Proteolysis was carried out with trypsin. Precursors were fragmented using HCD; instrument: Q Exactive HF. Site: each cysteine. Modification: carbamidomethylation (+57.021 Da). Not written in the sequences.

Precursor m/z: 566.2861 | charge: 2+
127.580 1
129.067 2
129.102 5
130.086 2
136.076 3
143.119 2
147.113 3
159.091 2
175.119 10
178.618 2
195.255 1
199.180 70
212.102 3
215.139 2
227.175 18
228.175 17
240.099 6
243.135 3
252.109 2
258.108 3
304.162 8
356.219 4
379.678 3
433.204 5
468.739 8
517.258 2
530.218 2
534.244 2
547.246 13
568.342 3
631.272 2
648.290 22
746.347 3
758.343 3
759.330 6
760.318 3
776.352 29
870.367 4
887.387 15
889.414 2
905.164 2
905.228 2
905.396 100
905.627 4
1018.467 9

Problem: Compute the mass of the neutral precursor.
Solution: 1130.558 Da, found by subtracting 1.00728 from the m/z and multiplying the difference by 2.

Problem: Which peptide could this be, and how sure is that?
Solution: LIEQTNEER
Certainty: confident

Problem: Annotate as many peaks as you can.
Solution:
m/z 175.119: y1
m/z 304.162: y2
m/z 433.204: y3
m/z 547.246: y4
m/z 648.290: y5
m/z 776.352: y6
m/z 905.396: y7
m/z 227.175: b2
m/z 356.219: b3
m/z 530.218: y4-17
m/z 631.272: y5-17
m/z 758.343: y6-18
m/z 759.330: y6-17
m/z 379.678: y6-18(2+)
m/z 887.387: y7-18
m/z 199.180: a2
m/z 215.139: internal IE-28
m/z 240.099: internal EQ-18
m/z 243.135: internal IE
m/z 258.108: internal EQ